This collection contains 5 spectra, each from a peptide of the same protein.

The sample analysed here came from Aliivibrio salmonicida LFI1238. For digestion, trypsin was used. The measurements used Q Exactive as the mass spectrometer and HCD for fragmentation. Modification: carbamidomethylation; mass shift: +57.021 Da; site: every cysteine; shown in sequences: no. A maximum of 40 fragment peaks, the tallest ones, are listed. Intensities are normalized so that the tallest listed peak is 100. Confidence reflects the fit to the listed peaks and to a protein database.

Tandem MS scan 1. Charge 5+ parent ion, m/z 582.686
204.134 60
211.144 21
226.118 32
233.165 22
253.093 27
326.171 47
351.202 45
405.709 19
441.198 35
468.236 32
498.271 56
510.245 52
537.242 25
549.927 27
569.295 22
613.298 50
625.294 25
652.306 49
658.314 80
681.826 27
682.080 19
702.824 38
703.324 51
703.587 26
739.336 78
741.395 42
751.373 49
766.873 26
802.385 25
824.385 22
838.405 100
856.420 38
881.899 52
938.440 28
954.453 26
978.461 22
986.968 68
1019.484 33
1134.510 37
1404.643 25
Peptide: VSTLDHANVPLDDKGNVDYDKDFFGK (0.99)
Explained peaks: y2 (204.134); internal PL (211.144); internal DH (253.093); internal PLD (326.171); y3 (351.202); internal PLDD (441.198); y4 (498.271); y8++ (510.245); y14+++ (549.927); internal PLDDK (569.295); y5 (613.298); y17+++ (658.314); y12++ (702.824); y12++ iso1 (703.324); y6 (741.395); y13++ (766.873); y14++ (824.385); b8 (838.405); y7 (856.420); y15++ (881.899); y16++ (938.440); y17-NH3++ (978.461); y17++ (986.968); y8 (1019.484); y9 (1134.510); y12 (1404.643)

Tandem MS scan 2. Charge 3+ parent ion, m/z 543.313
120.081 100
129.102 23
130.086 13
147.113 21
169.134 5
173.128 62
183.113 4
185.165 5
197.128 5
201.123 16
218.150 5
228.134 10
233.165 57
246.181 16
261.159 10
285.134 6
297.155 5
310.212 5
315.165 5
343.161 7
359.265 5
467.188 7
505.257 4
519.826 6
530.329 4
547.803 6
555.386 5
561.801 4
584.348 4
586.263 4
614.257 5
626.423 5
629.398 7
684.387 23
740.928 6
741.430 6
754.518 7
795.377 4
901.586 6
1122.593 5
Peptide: FLAEEHFKAPVIVK (0.99)
Explained peaks: immonium F (120.081); y1-H2O (129.102); y1-NH3 (130.086); y1 (147.113); internal PV-CO (169.134); internal PV (197.128); a2 (233.165); y2 (246.181); b2 (261.159); internal HF (285.134); internal PVI (310.212); y3 (359.265); internal AEEH (467.188); y9++ (519.826); y5 (555.386); y10++ (584.348); y6 (626.423); y12++ (684.387); y13++ (740.928); y13++ iso1 (741.430); y7 (754.518); y8 (901.586)

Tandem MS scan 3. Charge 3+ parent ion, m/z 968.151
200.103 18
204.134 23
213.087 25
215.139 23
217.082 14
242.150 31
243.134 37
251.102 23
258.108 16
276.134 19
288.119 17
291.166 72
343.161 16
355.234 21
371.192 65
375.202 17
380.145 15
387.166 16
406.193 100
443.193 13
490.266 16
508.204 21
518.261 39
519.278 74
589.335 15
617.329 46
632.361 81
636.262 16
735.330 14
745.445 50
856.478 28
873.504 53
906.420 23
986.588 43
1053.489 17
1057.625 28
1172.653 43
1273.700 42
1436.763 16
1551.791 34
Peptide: LEQFVSSDFAQVDYTDAIQILIDSGK (0.99)
Explained peaks: internal AQ (200.103); y2 (204.134); a2 (215.139); internal TD (217.082); internal IQ (242.150); b2 (243.134); internal EQ (258.108); internal QF (276.134); internal TDA (288.119); y3 (291.166); internal QVD (343.161); internal IQI (355.234); b3 (371.192); internal QFV (375.202); internal DYT (380.145); y4 (406.193); a4 (490.266); b4 (518.261); y5 (519.278); a5 (589.335); b5 (617.329); y6 (632.361); y7 (745.445); y8-NH3 (856.478); y8 (873.504); b8 (906.420); y9 (986.588); b9 (1053.489); y10 (1057.625); y11 (1172.653); y12 (1273.700); y13 (1436.763); y14 (1551.791)

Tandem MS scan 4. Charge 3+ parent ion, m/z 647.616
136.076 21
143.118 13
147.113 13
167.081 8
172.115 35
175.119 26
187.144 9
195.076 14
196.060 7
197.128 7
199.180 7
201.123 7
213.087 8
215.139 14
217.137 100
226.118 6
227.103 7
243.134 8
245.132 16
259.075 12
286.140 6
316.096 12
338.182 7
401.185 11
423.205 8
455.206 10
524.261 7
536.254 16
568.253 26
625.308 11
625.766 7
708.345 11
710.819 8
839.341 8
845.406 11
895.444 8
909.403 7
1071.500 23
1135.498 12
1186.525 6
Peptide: MIEM(+15.99)GIDPEHM(+15.99)TWYR (0.98)
Explained peaks: immonium Y (136.076); y1 (175.119); internal DP (213.087); internal IE-CO (215.139); a2 (217.137); internal PE (227.103); internal IE (243.134); b2 (245.132); internal GID (286.140); y2 (338.182); y6-CH4SO++ (423.205); y6++ (455.206); y3 (524.261); y8-CH4SO++ (536.254); y8++ (568.253); y4 (625.308); y9++ (625.766); y5-CH4SO (708.345); y11++ (710.819); y6-CH4SO (845.406); y6 (909.403); y8-CH4SO (1071.500); y8 (1135.498); y9-CH4SO (1186.525)

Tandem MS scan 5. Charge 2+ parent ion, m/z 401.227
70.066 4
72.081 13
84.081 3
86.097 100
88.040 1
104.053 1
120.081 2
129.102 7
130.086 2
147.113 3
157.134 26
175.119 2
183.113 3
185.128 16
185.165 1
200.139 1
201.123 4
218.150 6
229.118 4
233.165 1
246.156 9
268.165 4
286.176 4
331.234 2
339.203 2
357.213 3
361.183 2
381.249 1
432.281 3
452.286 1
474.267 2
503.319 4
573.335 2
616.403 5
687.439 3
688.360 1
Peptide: LDVLDAR (0.99)
Explained peaks: immonium V (72.081); immonium L/I (86.097); immonium D (88.040); y1 (175.119); a2 (201.123); b2 (229.118); y2 (246.156); y3 (361.183); y4 (474.267); y5 (573.335); y6 (688.360)
Probable co-eluting peptide: LALATIAK/2 at m/z 400.77, with y1 (147.113); b2 (185.128); y2 (218.150); y3 (331.234); y4 (432.281); y5 (503.319); y6 (616.403); y7 (687.439)

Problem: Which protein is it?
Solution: Asparagine--tRNA ligase (asnS, B6EKD0).

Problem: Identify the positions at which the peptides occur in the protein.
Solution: VSTLDHANVPLDDKGNVDYDKDFFGK (179-204), LEQFVSSDFAQVDYTDAIQILIDSGK (300-325), FLAEEHFKAPVIVK (344-357), LDVLDAR (400-406), MIEMGIDPEHMTWYR (407-421).

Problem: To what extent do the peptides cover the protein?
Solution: In residues: 88 of 466, or 19%.